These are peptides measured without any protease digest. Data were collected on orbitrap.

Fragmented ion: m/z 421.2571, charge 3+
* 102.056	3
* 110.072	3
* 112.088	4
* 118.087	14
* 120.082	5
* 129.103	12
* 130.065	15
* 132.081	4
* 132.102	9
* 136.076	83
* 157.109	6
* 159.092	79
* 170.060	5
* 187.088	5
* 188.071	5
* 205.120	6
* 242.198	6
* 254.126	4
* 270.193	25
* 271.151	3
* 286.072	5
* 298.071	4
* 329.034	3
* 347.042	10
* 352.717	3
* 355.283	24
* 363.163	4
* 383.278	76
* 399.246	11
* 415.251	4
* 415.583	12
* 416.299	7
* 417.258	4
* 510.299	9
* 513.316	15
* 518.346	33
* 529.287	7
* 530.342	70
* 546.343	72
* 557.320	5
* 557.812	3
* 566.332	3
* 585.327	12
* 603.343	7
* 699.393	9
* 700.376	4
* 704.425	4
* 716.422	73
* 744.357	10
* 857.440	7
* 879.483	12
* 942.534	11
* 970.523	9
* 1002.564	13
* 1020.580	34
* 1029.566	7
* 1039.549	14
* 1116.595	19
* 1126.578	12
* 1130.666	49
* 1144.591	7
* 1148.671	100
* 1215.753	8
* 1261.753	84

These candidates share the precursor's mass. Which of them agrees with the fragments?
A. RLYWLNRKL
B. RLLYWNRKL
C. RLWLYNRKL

The peptide is RLLYWNRKL (B).

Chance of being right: 99%
Fragment ions: R-NH3 immonium = 112.088; y1 = 132.102; Y immonium = 136.076; W immonium = 159.092; a2 = 242.198; b2 = 270.193; int(NR) = 271.151; a3 = 355.283; b3 = 383.278; int(NRK) = 399.246; precursor-H2O 3+ = 415.251; precursor-NH3 3+ = 415.583; y3 = 416.299; y4-NH3 = 513.316; a4 = 518.346; y4 = 530.342; b4 = 546.343; b8-NH3 2+ = 557.320; int(WNRK) = 585.327; y5-NH3 = 699.393; y5 = 716.422; y6 = 879.483; b7 = 1002.564; b8 = 1130.666; precursor = 1261.753